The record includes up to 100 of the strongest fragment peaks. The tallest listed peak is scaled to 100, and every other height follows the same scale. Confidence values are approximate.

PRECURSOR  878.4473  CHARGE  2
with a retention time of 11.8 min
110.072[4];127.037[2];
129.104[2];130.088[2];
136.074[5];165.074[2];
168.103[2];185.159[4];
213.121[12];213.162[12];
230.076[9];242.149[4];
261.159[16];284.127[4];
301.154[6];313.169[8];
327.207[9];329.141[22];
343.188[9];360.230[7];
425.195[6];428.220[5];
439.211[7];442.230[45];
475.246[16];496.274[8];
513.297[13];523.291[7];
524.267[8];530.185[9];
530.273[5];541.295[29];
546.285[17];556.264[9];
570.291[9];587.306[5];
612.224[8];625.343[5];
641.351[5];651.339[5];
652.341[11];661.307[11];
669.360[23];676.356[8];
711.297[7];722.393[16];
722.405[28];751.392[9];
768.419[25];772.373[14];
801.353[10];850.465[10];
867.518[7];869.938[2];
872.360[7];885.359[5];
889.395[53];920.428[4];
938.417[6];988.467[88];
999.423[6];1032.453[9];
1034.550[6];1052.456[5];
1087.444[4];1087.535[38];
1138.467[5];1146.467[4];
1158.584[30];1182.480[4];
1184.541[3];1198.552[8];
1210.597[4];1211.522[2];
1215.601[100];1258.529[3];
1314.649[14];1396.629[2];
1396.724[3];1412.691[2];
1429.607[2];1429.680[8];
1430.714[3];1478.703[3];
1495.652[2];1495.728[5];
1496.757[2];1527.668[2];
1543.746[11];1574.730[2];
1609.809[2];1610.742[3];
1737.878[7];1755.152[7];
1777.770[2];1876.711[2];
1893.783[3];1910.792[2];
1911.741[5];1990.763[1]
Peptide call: LVNDVGAVVNNDADVNK
Conf.: confident, 99%
Mods: none | Molecular formula: C73H122N22O28 | Calculated monoisotopic mass: 1754.8799 Da | Explained intensity: 64% | Cleavages seen: 14 of 16 | Order not fixed by the main ion series: L1-V2
Peaks accounted for: 130.088 y1-17, 213.162 b2, 230.076 ND internal, 261.159 y2, 327.207 b3, 360.230 y3, 425.195 b4-17, 442.230 b4, 475.246 y4, 523.291 b5-18, 524.267 b5-17, 541.295 b5, 546.285 y5, 651.339 b7-18, 652.341 b7-17, 661.307 y6, 669.360 b7, 751.392 b8-17, 768.419 b8, 772.373 y15^2, 850.465 b9-17, 869.938 precursor-17^2, 872.360 y8-17, 889.395 y8, 988.467 y9, 1087.535 y10, 1158.584 y11, 1198.552 y12-17, 1210.597 b12, 1215.601 y12, 1314.649 y13, 1412.691 y14-17, 1429.680 y14, 1478.703 b15-17, 1495.728 b15, 1543.746 y15, 1609.809 b16

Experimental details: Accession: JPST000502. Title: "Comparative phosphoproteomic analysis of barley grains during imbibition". The study asks how after-ripening, which reduces grain dormancy, changes phosphosignaling in barley embryos during water imbibition. Freshly harvested and after-ripened half-grains were imbibed for 0, 1, 3 and 10 h, and the phosphoproteomes of the dissected embryos were compared. Sample details: organism: Hordeum vulgare; strain: Golden Promise; material: embryo; extract: phosphopeptide enrichment (HAMMOC, titania). For digestion, trypsin was used. The mass spectrometer used for acquisition was TripleTOF 5600.